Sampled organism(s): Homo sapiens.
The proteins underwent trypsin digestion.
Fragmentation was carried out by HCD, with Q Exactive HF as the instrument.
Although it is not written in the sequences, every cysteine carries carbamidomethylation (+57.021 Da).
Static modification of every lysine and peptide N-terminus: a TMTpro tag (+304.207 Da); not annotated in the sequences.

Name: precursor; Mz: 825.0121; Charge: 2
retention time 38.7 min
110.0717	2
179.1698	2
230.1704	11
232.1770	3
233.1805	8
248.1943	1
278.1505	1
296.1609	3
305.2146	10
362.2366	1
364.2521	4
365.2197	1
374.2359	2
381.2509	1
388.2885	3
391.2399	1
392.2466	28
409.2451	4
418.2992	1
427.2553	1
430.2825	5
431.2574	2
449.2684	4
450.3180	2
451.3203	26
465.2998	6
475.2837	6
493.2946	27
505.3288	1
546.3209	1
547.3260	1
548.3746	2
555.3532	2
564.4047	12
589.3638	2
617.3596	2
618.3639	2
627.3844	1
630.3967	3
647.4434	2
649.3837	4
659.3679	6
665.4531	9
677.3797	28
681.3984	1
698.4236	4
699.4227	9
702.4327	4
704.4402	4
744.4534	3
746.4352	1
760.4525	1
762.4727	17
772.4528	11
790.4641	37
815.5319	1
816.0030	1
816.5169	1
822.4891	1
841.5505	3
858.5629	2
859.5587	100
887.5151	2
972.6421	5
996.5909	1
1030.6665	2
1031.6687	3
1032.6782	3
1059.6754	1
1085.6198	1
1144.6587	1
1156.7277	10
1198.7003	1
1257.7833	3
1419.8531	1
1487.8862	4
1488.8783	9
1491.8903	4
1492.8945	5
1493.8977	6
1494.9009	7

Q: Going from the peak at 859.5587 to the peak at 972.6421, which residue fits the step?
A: That is a gap of 113.0834, so it matches leucine or isoleucine (L/I) (residue mass 113.0841).

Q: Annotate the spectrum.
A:
859.5587 y5
790.4641 b5
677.3797 b4
392.2466 b1
493.2946 b2
451.3203 y1
762.4727 a5
564.4047 y2
772.4528 b5-H2O
305.2146 whole tag
1156.7277 y8
665.4531 y3
465.2998 a2
475.2837 b2-H2O
659.3679 b4-H2O
430.2825 y5^2+
972.6421 y6
364.2521 a1
649.3837 a4
409.2451 internal LPPT
1257.7833 y9
841.5505 y5-H2O
296.1609 internal PPT
887.5151 b6
647.4434 y3-H2O
1085.6198 b8
1198.7003 b9
278.1505 internal PPT-H2O
816.0030 precursor-H2O^2+
1059.6754 y7

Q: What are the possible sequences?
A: STPSLPPTLK
Match confidence: near certain

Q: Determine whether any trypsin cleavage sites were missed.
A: No.